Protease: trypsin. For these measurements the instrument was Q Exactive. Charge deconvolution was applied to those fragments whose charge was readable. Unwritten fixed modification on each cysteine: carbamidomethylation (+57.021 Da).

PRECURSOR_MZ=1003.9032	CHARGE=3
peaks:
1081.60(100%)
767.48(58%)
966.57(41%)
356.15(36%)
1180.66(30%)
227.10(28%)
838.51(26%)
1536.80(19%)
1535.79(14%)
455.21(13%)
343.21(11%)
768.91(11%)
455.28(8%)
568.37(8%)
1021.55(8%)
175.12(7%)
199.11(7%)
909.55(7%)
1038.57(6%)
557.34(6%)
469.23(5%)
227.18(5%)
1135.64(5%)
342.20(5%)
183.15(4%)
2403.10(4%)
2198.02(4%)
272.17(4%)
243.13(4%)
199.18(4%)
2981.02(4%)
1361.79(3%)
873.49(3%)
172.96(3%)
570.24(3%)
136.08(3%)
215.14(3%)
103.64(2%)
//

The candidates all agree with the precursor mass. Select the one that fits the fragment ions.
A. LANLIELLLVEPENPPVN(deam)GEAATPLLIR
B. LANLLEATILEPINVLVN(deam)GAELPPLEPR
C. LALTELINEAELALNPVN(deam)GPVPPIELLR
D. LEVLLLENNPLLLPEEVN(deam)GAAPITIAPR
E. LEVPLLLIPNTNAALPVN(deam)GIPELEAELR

Choose D, LEVLLLENNPLLLPEEVN(deam)GAAPITIAPR. In terms of matched b and y ions, the counts are 2 for A, 3 for B, 1 for C, 18 for D and 3 for E.

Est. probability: 99%
Matched peaks: 175.12 y1, 272.17 y2, 343.21 y3, 557.34 y5, 767.48 y7, 838.51 y8, 909.55 y9, 966.57 y10, 1081.60 y11, 1180.66 y12, 1535.79 y15, 243.13 b2, 342.20 b3, 455.28 b4, 568.37 b5, 1038.57 b9, 1135.64 b10, 1361.79 b12, 1021.55 b9-NH3, 215.14 a2, 199.11 internal-PE-CO, 199.18 internal-LL-CO, 227.10 internal-PE, 227.18 internal-LL, 356.15 internal-PEE, 455.21 internal-PEEV, 469.23 internal-LPEE, 570.24 internal-PEEVN(deam), 1536.80 y15 isotope